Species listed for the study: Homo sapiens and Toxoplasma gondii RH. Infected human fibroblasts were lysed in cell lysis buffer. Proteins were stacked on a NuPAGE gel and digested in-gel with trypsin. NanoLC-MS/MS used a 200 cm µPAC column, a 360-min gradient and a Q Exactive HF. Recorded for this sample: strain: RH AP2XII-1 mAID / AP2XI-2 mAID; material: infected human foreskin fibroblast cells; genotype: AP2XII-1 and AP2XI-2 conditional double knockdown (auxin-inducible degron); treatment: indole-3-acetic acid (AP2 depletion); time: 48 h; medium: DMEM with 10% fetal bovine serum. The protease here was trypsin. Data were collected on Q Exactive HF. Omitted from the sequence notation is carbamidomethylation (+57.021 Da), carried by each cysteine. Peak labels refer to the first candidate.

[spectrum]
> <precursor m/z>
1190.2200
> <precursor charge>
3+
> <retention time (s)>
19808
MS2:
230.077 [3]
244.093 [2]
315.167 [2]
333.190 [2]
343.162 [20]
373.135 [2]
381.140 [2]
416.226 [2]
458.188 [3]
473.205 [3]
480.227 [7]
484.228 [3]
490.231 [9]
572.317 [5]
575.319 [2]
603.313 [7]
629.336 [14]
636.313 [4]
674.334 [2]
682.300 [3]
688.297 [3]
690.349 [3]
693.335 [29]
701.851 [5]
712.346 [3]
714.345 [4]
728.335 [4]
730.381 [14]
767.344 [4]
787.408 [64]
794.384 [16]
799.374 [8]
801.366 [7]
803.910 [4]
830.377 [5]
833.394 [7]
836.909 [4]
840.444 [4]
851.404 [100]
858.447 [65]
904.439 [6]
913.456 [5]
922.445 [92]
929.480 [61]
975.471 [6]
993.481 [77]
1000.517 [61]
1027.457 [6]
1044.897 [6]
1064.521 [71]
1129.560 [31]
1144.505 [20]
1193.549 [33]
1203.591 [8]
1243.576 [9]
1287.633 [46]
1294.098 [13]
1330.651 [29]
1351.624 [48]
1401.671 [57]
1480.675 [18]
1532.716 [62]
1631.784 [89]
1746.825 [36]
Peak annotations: y3 +TGR = 333.190 | y4 +M(+15.99) = 480.227 | y6 +GV = 636.313 | y7 +G = 693.335 | y8 +T = 794.384 | y9 +G = 851.404 | y10 +A = 922.445 | y11 +A = 993.481 | y12 +A = 1064.521 | y13 +E = 1193.549 | y15 +GT = 1351.624 | y16 +E = 1480.675 | b2 +ND = 230.077 | b3 +L = 343.162 | b4 +F = 490.231 | b5 +L = 603.313 | b6 +S = 690.349 | b11 = 1330.651 | b12 +A = 1401.671 | b13 +M = 1532.716 | b14 +V = 1631.784 | b15 +D = 1746.825 | y4-CH4SO = 416.226 | y6-CH4SO = 572.317 | y7-CH4SO = 629.336 | y8-CH4SO = 730.381 | y9-CH4SO = 787.408 | y9-H2O = 833.394 | y10-CH4SO = 858.447 | y10-H2O = 904.439 | y11-CH4SO = 929.480 | y11-H2O = 975.471 | y12-CH4SO = 1000.517 | y13-CH4SO = 1129.560 | y15-CH4SO = 1287.633 | y25-H2O++ = 1243.576 | b4-NH3 = 473.205 | b7-H2O = 801.366 | a3 = 315.167 | a5 = 575.319 | internal NE = 244.093 | internal NEE = 373.135 | internal DVNE = 458.188 | internal FHQA = 484.228
Peptide call: NDLFLSEVFHQAMVDVNEEGTEAAAGTGGVM(+15.99)TGR
Conf.: 99%
Formula: C150H234N42O55S2
Calculated monoisotopic mass: 3567.6246 Da
Share of listed intensity explained: 91%
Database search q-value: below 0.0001
Observed mass: 3567.638 Da